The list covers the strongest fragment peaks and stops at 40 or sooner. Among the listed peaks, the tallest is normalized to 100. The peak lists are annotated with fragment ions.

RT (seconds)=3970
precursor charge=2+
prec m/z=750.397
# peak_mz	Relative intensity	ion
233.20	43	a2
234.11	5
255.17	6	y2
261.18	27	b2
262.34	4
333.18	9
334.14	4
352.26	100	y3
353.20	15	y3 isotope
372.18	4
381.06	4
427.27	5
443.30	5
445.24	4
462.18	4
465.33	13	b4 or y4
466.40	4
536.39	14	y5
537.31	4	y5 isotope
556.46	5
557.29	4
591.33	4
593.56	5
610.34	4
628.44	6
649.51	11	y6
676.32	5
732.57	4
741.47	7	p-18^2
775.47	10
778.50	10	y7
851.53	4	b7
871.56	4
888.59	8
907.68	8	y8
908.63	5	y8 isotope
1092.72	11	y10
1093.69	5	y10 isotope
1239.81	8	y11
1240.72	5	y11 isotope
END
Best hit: LFFGQEEIAIPVH (confidence 99%)
Modified residues: none
Molecular formula: C72H106N16O19
Monoisotopic mass: 1498.7820 Da
Intensity explained: 73%
Bonds covered: 8 of 12
Cleavage: one end was not made by the enzyme
Stretches of unproven order: L1-F2, G4-Q5, A9-I10, V12-H13

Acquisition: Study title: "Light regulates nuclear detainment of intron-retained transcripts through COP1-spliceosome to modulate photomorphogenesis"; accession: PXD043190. The sample originates from Arabidopsis thaliana. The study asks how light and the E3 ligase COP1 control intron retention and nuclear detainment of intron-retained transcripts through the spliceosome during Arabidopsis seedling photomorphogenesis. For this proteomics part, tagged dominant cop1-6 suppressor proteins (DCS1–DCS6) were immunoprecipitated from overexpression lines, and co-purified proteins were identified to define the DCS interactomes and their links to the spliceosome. For digestion, trypsin was used. For these measurements the instrument was Orbitrap Fusion and fragmentation was done by HCD. Fragments were measured at unit resolution, so match them within 0.5 m/z.